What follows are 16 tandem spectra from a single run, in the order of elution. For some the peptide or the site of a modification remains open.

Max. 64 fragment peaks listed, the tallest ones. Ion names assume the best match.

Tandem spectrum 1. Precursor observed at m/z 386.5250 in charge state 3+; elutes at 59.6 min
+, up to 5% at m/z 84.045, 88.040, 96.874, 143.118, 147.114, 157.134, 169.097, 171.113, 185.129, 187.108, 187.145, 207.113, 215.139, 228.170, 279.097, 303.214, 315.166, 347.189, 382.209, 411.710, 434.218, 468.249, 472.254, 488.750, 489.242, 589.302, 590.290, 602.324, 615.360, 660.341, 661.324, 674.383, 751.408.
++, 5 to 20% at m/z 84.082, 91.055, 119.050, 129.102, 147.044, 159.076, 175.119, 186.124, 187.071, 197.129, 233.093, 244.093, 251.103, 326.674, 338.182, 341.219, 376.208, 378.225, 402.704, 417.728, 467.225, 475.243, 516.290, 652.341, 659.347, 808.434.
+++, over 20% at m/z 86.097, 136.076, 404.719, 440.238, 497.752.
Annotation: 84.045 = imm. E-H2O | 88.040 = imm. D | 136.076 = imm. Y | 159.076 = internal-DA-CO | 175.119 = y1 | 187.071 = internal-DA | 244.093 = internal-DAG | 251.103 = a2 | 279.097 = b2 | 315.166 = internal-K(cam)E | 326.674 = y4^2+ | 338.182 = y2 | 376.208 = y5^2+ | 404.719 = y6^2+ | 440.238 = y7^2+ | 467.225 = y3 | 488.750 = y8-H2O^2+ | 489.242 = y8-NH3^2+ | 497.752 = y8^2+ | 652.341 = y4 | 751.408 = y5 | 808.434 = y6
Potential peptides:
  YDAGVK(cam)EYR, 0.75

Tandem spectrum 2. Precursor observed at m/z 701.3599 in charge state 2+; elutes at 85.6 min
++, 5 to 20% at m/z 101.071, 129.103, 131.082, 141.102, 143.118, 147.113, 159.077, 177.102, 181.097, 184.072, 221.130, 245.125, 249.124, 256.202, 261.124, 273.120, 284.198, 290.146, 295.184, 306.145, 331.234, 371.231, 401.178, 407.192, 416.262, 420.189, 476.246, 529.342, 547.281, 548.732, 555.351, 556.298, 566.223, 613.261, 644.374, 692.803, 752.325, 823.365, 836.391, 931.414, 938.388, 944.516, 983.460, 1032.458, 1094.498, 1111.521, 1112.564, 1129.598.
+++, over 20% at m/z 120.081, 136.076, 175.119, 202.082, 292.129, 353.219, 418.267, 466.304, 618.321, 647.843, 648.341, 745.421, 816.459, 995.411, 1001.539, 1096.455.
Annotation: 101.071 = imm. Q | 175.119 = y1 | 184.072 = b2-H2O | 202.082 = b2 | 245.125 = a3 | 273.120 = b3 | 401.178 = b4 | 416.262 = y3 | 529.342 = y4 | 556.298 = y10-H2O^2+ | 644.374 = y5 | 745.421 = y6 | 816.459 = y7 | 944.516 = y8 | 1001.539 = y9 | 1112.564 = y10-NH3 | 1129.598 = y10
Potential peptides:
  (cam)-SGAQGQATDIQIR, 0.70

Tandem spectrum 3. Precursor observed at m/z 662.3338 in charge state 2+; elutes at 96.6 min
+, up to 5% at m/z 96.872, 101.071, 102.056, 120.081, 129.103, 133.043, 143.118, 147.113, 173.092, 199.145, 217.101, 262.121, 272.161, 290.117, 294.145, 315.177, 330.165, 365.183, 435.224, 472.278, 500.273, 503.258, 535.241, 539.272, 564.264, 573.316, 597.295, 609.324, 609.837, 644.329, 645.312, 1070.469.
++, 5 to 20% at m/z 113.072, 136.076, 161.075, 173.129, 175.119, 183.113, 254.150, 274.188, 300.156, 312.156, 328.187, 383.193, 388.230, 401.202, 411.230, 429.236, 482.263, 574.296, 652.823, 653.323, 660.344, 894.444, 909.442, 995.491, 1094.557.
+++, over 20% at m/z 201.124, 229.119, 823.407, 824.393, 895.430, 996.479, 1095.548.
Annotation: 102.056 = imm. E | 136.076 = imm. Y | 173.092 = internal-TA | 175.119 = y1 | 201.124 = a2 | 229.119 = b2 | 254.150 = internal-VTA-H2O | 272.161 = internal-VTA | 274.188 = y2 | 312.156 = internal-EVT-H2O | 328.187 = b3 | 330.165 = internal-EVT | 388.230 = y3 | 401.202 = internal-EVTA | 411.230 = b4-H2O | 429.236 = b4 | 435.224 = internal-VTAY | 472.278 = a5 | 482.263 = b5-H2O | 500.273 = b5 | 503.258 = y4 | 539.272 = y10-H2O^2+ | 574.296 = y5 | 653.323 = precursor-H2O^2+ | 824.393 = y7 | 895.430 = y8 | 996.479 = y9 | 1095.548 = y10
Potential peptides:
  VEVTAYSAN(deam)NVR, 0.90

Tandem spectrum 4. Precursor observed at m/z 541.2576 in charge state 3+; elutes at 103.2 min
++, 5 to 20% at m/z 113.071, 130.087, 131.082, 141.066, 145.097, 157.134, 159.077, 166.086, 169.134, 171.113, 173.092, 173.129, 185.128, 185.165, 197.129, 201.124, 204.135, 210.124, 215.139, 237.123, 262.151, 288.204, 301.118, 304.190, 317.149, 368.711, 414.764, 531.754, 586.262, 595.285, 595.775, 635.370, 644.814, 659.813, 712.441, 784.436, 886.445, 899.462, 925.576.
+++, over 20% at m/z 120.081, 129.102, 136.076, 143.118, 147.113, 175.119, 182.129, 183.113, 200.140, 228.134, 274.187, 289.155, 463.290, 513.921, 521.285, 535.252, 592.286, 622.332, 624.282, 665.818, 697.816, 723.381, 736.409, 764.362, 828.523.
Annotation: 120.081 = imm. F | 175.119 = y1 | 200.140 = a2 | 210.124 = b2-H2O | 228.134 = b2 | 535.252 = precursor-H2O^3+ | 586.262 = b10^2+ | 592.286 = y10-CH4SO^2+ | 595.775 = y9^2+ | 624.282 = y10^2+ | 659.813 = b11^2+ | 665.818 = y11-CH4SO^2+ | 697.816 = y11^2+
Potential peptides:
  QVFGNAH(cam)VM(ox)NFER, 0.55
  QVFGNAHVM(ox)NFE(cam)R, 0.05

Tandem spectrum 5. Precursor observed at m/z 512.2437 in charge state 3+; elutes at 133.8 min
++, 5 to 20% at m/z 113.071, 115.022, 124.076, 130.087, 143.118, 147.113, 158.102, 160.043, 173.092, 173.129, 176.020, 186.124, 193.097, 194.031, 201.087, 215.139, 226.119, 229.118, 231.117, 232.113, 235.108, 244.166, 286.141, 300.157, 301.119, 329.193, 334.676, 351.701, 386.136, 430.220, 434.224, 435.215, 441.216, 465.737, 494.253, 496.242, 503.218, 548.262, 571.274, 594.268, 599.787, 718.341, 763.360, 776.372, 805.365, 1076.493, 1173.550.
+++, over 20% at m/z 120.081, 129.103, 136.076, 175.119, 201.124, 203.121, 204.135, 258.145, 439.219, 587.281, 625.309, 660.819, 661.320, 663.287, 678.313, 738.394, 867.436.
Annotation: 120.081 = imm. F | 175.119 = y1 | 203.121 = a2 | 231.117 = b2 | 286.141 = y4^2+ | 441.216 = b4-H2O | 496.242 = y3-H2O | 571.274 = y4 | 594.268 = y10-H2O^2+ | 718.341 = y5 | 1076.493 = y9
Potential peptides:
  MVVEAAESFGW(ox)HR, 0.65
  MVVEAAESFGWH(ox)R, 0.10

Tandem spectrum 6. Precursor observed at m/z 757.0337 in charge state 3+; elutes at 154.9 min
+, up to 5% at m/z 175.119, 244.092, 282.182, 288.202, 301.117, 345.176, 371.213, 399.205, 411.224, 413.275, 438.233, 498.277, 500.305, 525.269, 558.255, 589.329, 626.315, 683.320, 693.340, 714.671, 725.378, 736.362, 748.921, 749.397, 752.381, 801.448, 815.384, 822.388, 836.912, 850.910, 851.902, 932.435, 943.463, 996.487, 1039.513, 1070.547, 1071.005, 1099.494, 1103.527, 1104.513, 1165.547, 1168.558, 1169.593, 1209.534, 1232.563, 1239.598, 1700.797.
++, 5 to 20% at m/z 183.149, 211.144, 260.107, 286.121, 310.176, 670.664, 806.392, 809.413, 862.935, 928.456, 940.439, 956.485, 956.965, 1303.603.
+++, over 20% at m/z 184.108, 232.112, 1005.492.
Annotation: 232.112 = a2 | 244.092 = internal-NE | 260.107 = b2 | 286.121 = internal-MPG | 301.117 = internal-DAN | 310.176 = y2 | 399.205 = internal-PGML | 438.233 = y4 | 498.277 = internal-PGMLV | 525.269 = y5 | 626.315 = y6 | 670.664 = y19^3+ | 683.320 = y13^2+ | 806.392 = y15^2+ | 822.388 = b15^2+ | 862.935 = y16^2+ | 928.456 = y17^2+ | 940.439 = y9 | 956.965 = y18^2+ | 996.487 = y19-H2O^2+ | 1005.492 = y19^2+ | 1071.005 = y20^2+ | 1209.534 = y12
Potential peptides:
  (cam)-AMPGMLVFRPGDANETSGAYK, 0.75
  AM(cam)PGMLVFRPGDANETSGAYK, 0.05

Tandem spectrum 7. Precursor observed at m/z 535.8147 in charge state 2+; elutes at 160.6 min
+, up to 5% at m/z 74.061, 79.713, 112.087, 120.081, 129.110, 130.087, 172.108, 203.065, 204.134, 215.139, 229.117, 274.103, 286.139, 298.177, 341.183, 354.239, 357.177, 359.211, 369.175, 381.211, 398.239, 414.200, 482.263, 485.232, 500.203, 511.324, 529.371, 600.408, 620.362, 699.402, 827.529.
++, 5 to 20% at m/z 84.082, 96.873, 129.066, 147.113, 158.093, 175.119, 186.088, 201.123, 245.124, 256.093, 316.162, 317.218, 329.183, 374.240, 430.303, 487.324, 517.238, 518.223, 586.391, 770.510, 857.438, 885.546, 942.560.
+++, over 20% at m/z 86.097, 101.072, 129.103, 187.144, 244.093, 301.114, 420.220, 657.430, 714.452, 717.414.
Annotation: 84.082 = imm. K-NH3 | 86.097 = imm. L/I | 101.072 = a1 | 129.066 = b1 | 129.103 = y1-H2O | 130.087 = y1-NH3 | 147.113 = y1 | 158.093 = a2 | 186.088 = b2 | 286.139 = internal-GDL | 301.114 = b3 | 317.218 = y3 | 357.177 = internal-DLGA | 414.200 = b4 | 430.303 = y4 | 529.371 = y5 | 600.408 = y6 | 657.430 = y7 | 770.510 = y8 | 885.546 = y9 | 942.560 = y10
Potential peptides:
  (cam)-AGDLGAVLGLK, 0.40

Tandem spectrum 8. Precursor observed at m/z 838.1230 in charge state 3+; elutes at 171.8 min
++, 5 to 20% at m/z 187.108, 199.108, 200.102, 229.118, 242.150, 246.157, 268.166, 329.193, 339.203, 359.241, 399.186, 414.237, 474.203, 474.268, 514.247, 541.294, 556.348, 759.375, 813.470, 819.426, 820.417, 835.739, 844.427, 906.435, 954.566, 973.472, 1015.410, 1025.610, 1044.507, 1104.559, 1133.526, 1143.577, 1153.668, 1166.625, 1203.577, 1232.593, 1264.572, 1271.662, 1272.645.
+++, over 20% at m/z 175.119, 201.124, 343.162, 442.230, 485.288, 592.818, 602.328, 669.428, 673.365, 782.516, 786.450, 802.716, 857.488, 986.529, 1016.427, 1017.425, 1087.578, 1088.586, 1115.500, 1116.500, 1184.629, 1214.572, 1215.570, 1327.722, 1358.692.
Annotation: 175.119 = y1 | 187.108 = internal-SV | 199.108 = internal-PT | 200.102 = internal-AQ | 201.124 = internal-DI-CO | 229.118 = internal-DI | 246.157 = y2 | 359.241 = y3 | 399.186 = internal-PTEA | 474.268 = y4 | 556.348 = b6 | 592.818 = y11^2+ | 602.328 = y5 | 669.428 = b7 | 673.365 = y6 | 782.516 = b8 | 786.450 = y7 | 819.426 = b17-NH3^2+ | 857.488 = y8 | 954.566 = b10 | 986.529 = y9 | 1025.610 = b11 | 1087.578 = y10 | 1088.586 = y10 13C | 1153.668 = b12 | 1166.625 = y11-H2O | 1184.629 = y11 | 1271.662 = y12 | 1327.722 = b14 | 1358.692 = y13
Potential peptides:
  LKAGSVLIGDAQSSPTEALAQDIAR isolated at M+1, 0.99

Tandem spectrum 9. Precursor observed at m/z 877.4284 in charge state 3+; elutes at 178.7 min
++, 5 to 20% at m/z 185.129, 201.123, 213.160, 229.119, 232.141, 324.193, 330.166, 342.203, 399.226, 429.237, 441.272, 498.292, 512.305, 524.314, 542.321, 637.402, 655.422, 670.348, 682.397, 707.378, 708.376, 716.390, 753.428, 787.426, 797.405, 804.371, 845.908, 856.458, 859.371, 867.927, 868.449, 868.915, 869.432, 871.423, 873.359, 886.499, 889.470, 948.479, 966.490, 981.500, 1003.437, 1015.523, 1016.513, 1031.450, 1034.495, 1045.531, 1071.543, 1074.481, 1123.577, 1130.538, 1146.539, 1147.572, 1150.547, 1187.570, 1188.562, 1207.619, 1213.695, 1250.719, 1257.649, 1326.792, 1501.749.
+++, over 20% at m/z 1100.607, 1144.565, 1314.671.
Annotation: 232.141 = y2 | 1003.437 = y9 | 1074.481 = y10 | 1187.570 = y11
Potential peptides:
  NATVNWDPVDQTVLANEQVDADGR isolated at M+3, 0.55
  ITVQSAADDEVPAWIYYPHPETK, 0.15

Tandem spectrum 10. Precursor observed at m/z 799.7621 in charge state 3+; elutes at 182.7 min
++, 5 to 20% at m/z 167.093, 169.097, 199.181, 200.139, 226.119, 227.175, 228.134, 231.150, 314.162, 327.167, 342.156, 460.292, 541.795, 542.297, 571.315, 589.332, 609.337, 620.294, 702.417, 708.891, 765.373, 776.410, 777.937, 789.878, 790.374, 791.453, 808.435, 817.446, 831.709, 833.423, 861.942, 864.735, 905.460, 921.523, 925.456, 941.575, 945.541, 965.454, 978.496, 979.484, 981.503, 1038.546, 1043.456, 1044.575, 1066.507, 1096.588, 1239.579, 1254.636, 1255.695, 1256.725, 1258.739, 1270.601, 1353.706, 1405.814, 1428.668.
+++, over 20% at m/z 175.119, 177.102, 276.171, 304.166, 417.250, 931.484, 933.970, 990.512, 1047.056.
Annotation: 175.119 = y1 | 200.139 = a2 | 228.134 = b2 | 460.292 = y4 | 571.315 = y5-H2O | 589.332 = y5 | 702.417 = y6 | 817.446 = y7 | 931.484 = y8 | 1044.575 = y9 | 1254.636 = b12 | 1353.706 = b13
Potential peptides:
  (cam)-AVILTHSETSTGVINDLETIAR, 0.35

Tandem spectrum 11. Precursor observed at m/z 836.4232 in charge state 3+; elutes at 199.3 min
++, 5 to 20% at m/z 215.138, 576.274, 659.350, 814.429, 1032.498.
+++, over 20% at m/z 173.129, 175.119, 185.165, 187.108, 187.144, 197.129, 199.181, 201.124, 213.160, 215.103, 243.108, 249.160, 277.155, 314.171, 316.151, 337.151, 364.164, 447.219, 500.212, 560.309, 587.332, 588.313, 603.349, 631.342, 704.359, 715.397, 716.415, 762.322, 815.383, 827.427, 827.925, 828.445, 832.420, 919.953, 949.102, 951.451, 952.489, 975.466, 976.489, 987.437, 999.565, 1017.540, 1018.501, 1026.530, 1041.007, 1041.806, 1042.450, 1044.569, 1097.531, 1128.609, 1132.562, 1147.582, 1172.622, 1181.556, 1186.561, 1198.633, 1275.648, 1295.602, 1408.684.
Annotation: 187.108 = a2 | 215.103 = b2 | 314.171 = b3 | 704.359 = y6 | 815.383 = y7-NH3 | 832.420 = y7 | 919.953 = y15^2+ | 975.466 = y16-NH3^2+ | 1018.501 = y8 | 1032.498 = y17-NH3^2+ | 1041.007 = y17^2+ | 1097.531 = y18^2+ | 1181.556 = y9 | 1295.602 = y10 | 1408.684 = y11
Potential peptides:
  VDVLNQTTEVINYWQEEGK(cam)GK, 0.40
  VDVLNQTTEVINYWQEEGKGK(cam), 0.15
  VDVLNQTTEVINYWQEE(cam)GKGK, 0.10
  VDVLNQTTEVINYWQE(cam)EGKGK, 0.10

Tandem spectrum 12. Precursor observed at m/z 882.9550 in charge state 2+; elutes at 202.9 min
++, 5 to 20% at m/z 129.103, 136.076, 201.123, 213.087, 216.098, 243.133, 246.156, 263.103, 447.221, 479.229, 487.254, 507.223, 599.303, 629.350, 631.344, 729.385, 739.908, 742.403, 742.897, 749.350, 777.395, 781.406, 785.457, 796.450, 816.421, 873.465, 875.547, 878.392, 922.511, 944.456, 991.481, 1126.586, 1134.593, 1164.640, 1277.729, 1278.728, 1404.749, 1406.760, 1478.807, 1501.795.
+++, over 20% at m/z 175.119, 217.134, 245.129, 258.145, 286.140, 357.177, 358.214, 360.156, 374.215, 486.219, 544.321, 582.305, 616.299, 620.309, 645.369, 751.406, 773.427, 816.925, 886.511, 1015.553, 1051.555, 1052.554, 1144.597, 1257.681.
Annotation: 175.119 = y1 | 213.087 = internal-DP | 217.134 = internal-PF-CO | 243.133 = internal-LE | 245.129 = internal-PF | 246.156 = y2 | 263.103 = b2 | 358.214 = internal-PFL | 360.156 = b3 | 374.215 = y3 | 479.229 = a4 | 487.254 = internal-PFLE | 507.223 = b4 | 544.321 = y5 | 616.299 = internal-PFLEE | 620.309 = b5 | 629.350 = y11^2+ | 645.369 = y6 | 729.385 = internal-PFLEEL | 742.403 = y13-H2O^2+ | 742.897 = y13-NH3^2+ | 749.350 = b6 | 751.406 = y13^2+ | 773.427 = y7 | 878.392 = b7 | 886.511 = y8 | 991.481 = b8 | 1015.553 = y9 | 1126.586 = y10-H2O | 1144.597 = y10 | 1257.681 = y11 | 1404.749 = y12 | 1501.795 = y13
Potential peptides:
  FDPFLEELQTGIQAR isolated at M+1, 0.99

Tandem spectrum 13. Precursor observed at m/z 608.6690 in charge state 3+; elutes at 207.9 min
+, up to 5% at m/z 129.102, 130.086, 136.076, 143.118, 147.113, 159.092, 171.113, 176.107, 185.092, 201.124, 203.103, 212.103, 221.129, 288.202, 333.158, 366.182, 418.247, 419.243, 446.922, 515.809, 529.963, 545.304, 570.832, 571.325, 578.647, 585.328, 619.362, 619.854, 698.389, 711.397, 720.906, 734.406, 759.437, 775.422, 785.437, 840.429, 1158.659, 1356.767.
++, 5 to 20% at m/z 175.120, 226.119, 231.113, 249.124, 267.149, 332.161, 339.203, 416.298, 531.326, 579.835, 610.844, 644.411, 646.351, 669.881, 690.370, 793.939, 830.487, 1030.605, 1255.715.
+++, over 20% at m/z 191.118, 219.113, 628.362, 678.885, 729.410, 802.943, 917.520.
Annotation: 159.092 = imm. W | 175.120 = y1 | 185.092 = internal-TT-H2O | 191.118 = a2 | 201.124 = internal-LS | 203.103 = internal-TT | 219.113 = b2 | 221.129 = internal-FT-CO | 226.119 = internal-PQ | 231.113 = internal-FT-H2O | 249.124 = internal-FT | 288.202 = y2 | 339.203 = internal-PQL | 366.182 = b3 | 416.298 = y3 | 515.809 = y8^2+ | 531.326 = y4 | 570.832 = y9-H2O^2+ | 571.325 = y9-NH3^2+ | 579.835 = y9^2+ | 619.362 = y10-H2O^2+ | 619.854 = y10-NH3^2+ | 628.362 = y10^2+ | 644.411 = y5 | 669.881 = y11-H2O^2+ | 678.885 = y11^2+ | 729.410 = y12^2+ | 793.939 = y13-H2O^2+ | 802.943 = y13^2+ | 830.487 = y6 | 917.520 = y7 | 1030.605 = y8 | 1158.659 = y9 | 1255.715 = y10 | 1356.767 = y11
Potential peptides:
  AFFTTPQLSWIDKLR isolated at M+1, 0.99

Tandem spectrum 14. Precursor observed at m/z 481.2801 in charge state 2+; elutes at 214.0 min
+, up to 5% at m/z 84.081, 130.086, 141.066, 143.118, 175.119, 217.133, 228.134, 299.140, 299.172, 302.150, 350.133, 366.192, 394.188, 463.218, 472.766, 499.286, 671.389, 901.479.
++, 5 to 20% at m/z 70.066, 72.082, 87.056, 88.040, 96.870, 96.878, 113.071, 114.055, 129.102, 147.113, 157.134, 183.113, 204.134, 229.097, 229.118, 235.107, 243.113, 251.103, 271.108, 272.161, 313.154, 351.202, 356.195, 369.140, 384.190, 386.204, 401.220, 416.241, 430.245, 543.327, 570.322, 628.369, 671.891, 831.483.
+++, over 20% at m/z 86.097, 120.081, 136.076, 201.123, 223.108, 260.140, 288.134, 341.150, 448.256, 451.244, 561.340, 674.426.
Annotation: 70.066 = imm. P | 84.081 = imm. K-NH3 | 86.097 = imm. L/I | 87.056 = imm. N | 113.071 = a1 | 120.081 = imm. F | 129.102 = y1-H2O | 130.086 = y1-NH3 | 141.066 = b1 | 147.113 = y1 | 204.134 = y2 | 260.140 = a2 | 271.108 = b2-NH3 | 288.134 = b2 | 302.150 = internal-PFG | 351.202 = y3 | 384.190 = b3-NH3 | 401.220 = b3 | 430.245 = y4-H2O | 448.256 = y4 | 472.766 = precursor-NH3^2+ | 561.340 = y5 | 674.426 = y6
Potential peptides:
  (+26)-NFLLPFGK, 0.80

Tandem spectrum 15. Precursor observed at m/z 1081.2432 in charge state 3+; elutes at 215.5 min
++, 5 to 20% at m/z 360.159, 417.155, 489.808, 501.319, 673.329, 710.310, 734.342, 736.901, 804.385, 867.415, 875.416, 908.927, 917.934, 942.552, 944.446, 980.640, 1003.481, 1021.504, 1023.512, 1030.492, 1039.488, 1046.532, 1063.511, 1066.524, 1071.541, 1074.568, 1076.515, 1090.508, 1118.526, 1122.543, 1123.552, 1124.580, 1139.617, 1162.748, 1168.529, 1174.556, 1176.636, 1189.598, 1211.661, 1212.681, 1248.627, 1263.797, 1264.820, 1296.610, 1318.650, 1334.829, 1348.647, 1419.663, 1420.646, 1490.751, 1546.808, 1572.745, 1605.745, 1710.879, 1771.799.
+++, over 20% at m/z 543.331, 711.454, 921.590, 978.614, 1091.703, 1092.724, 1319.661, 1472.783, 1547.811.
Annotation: 360.159 = b3 | 489.808 = y9^2+ | 501.319 = y4 | 711.454 = y6 | 867.415 = b15^2+ | 908.927 = b16-H2O^2+ | 917.934 = b16^2+ | 921.590 = y8 | 944.446 = b17-H2O^2+ | 978.614 = y9 | 1030.492 = b19-H2O^2+ | 1039.488 = b19^2+ | 1074.568 = precursor-H2O^3+ | 1076.515 = b9 | 1091.703 = y10 | 1122.543 = b21-H2O^2+ | 1162.748 = y11 | 1189.598 = b10 | 1263.797 = y12 | 1318.650 = b11 | 1319.661 = b11 13C | 1334.829 = y13 | 1419.663 = b12 | 1490.751 = b13 | 1605.745 = b14
Potential peptides:
  MLDLSC(cam)DKIIETADQTAATAIGPIPLPTKR isolated at M+2, 0.99

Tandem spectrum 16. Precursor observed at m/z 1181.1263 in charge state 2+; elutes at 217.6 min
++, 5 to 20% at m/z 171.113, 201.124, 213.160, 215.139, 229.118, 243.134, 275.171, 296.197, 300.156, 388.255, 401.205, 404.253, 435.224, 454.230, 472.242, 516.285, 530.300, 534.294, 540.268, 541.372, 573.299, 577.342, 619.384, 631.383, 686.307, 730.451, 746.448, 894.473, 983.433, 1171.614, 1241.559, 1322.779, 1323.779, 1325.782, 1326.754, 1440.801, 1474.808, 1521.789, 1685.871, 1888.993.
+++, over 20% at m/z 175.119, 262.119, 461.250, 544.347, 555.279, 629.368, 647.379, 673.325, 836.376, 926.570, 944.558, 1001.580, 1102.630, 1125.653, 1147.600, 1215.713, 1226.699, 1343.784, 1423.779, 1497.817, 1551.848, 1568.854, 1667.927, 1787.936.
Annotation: 171.113 = b2 | 175.119 = y1 | 300.156 = b3 | 401.205 = b4 | 454.230 = b5-H2O | 472.242 = b5 | 555.279 = b6-H2O | 894.473 = y16^2+ | 1001.580 = y9 | 1102.630 = y10 | 1171.614 = precursor-H2O^2+ | 1215.713 = y11 | 1241.559 = b12-NH3 | 1326.754 = y12-NH3 | 1343.784 = y12 | 1474.808 = y13 | 1787.936 = y16 | 1888.993 = y17
Potential peptides:
  GLETATPDTMQLTPAEAFVLVR isolated at M+1, 0.90

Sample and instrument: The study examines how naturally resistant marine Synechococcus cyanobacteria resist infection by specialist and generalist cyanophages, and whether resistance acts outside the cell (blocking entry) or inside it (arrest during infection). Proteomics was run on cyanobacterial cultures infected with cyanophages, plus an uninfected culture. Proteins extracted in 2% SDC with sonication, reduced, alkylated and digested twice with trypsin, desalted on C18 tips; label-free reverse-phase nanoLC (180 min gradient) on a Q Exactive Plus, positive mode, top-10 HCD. The sample: organism: Synechococcus; treatment: cyanophage infection. Protein cleavage by trypsin. The peptide ions were fragmented by HCD.